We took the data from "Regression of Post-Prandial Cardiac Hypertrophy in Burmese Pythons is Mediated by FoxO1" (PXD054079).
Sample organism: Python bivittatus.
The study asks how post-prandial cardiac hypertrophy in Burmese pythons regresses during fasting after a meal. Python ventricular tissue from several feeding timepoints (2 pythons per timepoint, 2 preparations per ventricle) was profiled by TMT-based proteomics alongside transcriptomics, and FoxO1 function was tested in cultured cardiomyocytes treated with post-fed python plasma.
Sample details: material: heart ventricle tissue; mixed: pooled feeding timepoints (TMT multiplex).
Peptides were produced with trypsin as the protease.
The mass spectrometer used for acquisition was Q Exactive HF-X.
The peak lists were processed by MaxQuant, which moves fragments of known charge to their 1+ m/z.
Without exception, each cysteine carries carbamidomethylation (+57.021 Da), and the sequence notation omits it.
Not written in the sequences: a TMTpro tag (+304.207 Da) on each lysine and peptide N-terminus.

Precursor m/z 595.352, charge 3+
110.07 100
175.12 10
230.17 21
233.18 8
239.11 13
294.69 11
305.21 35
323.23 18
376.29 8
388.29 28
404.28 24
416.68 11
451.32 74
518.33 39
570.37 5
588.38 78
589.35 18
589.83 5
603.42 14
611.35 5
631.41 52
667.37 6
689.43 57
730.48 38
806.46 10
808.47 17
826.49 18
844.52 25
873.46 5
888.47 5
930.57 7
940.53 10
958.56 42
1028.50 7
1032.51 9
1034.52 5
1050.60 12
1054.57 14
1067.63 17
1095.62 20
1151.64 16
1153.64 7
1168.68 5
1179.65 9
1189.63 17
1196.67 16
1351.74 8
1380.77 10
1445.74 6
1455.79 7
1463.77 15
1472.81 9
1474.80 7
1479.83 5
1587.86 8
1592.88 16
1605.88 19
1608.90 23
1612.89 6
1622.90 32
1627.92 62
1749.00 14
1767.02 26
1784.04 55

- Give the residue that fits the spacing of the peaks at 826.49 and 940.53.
  Gap: 114.04 | Match: asparagine (N) | Residue mass: 114.04

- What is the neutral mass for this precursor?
  With 1.00728 as the proton mass, (m/z − 1.00728) × 3 = 1783.034 Da.

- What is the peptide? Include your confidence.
  VNIVNNHTHK (0.99)

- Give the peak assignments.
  {"451.32": "y1", "588.38": "y2", "294.69": "y2^2", "689.43": "y3", "826.49": "y4", "940.53": "y5", "1054.57": "y6", "1153.64": "y7", "1380.77": "y9", "404.28": "b1", "518.33": "b2", "631.41": "b3", "730.48": "b4", "844.52": "b5", "958.56": "b6", "1095.62": "b7", "1196.67": "b8", "667.37": "b9^2", "570.37": "y2-18", "808.47": "y4-18", "1179.65": "b8-17", "589.83": "b8-18^2", "376.29": "a1", "603.42": "a3", "930.57": "a6", "1067.63": "a7", "1168.68": "a8", "589.35": "prec-18^3", "1784.04": "prec", "239.11": "int(HT)", "110.07": "Imm-H", "305.21": "cleaved tag"}

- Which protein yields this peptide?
  Polymerase delta-interacting protein 3 isoform X1 (POLDIP3, A0A9F2WC30), residues 183 to 192.

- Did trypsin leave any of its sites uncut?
  Zero missed sites.

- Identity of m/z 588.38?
  The peak at m/z 588.38 belongs to y2, i.e. the last 2 residues (HK), charge 1+.